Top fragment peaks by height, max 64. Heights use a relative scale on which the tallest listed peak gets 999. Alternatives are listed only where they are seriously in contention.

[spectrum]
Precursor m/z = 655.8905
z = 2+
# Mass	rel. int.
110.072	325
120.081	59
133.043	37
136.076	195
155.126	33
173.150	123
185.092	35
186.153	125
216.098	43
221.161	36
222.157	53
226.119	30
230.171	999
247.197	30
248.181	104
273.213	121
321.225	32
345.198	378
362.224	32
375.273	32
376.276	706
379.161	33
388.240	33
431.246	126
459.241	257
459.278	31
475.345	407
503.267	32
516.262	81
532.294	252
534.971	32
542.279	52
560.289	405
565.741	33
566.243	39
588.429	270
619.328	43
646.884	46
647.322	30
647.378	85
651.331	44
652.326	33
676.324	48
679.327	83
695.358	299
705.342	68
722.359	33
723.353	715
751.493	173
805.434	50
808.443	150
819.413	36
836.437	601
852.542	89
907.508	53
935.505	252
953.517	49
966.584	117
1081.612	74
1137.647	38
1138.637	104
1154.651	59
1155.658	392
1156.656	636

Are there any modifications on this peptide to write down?
Yes, a TMT 6/10/11-plex tag on the N-terminus, deamidation on N1 and a TMT 6/10/11-plex tag on K7.

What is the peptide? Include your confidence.
1. (+229.16)-N(+0.98)NTYLVK(+229.16) | high

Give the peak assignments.
  230.171 tag ion
  723.353 b4
  376.276 y1
  836.437 b5
  475.345 y2
  560.289 b3
  345.198 b1
  695.358 a4
  588.429 y3
  459.241 b2
  935.505 b6
  532.294 a3
  136.076 Imm-Y
  751.493 y4
  808.443 a5
  431.246 a2
  966.584 y6
  852.542 y5
  647.378 parent-NH3++
  705.342 b4-H2O
  907.508 a6
  542.279 b3-H2O
  646.884 parent-H2O++
  216.098 internal NT
  819.413 b5-NH3
  379.161 internal NTY

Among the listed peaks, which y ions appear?
y1, y2, y3, y4, y5 and y6.

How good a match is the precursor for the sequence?
The m/z calculates to 655.8897, so the error is +1.3 ppm.